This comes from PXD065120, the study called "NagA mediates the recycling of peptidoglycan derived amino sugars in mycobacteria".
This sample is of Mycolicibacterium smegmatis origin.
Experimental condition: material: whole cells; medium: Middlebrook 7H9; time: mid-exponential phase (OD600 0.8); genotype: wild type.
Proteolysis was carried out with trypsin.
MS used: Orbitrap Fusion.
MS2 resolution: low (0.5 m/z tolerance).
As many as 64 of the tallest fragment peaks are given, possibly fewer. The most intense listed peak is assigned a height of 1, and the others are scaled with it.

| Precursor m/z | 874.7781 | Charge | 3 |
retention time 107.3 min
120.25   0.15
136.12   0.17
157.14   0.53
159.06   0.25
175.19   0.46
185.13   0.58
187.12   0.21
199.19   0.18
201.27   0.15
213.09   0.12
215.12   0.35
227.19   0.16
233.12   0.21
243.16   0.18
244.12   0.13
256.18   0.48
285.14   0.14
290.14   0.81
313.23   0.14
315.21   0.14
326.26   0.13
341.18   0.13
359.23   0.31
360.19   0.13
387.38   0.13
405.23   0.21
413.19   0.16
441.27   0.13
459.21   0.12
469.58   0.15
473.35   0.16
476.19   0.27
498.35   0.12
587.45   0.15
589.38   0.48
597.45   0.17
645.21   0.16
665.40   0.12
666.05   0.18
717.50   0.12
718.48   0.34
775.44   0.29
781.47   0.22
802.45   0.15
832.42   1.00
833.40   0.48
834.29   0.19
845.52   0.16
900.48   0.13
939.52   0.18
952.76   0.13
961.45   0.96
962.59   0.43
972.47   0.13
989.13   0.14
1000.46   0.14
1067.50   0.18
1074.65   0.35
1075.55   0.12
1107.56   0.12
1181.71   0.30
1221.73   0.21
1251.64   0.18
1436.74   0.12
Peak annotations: 175.19 y1 | 290.14 y2 | 405.23 y3 | 476.19 y4 | 589.38 y5 | 775.44 y6 | 832.42 y7 | 961.45 y8 | 1074.65 y9 | 185.13 b2 | 256.18 b3 | 781.47 b7 | 1221.73 b11 | 718.48 b13++ | 459.21 y4-NH3 | 157.14 a2 or y1-H2O | 120.25 immonium F | 159.06 immonium W | 833.40 y7 13C | 962.59 y8 13C | 1075.55 y9 13C
First choice: ALALQFHPEVDVDLLEGWLADDR - 99%
Share of listed intensity explained: 56%
Bond coverage: 14 of 22
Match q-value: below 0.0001
Observed mass: 2621.312 Da
Residues the ladder does not order: A1-L2, L4-H7, P8-D11, V12-D13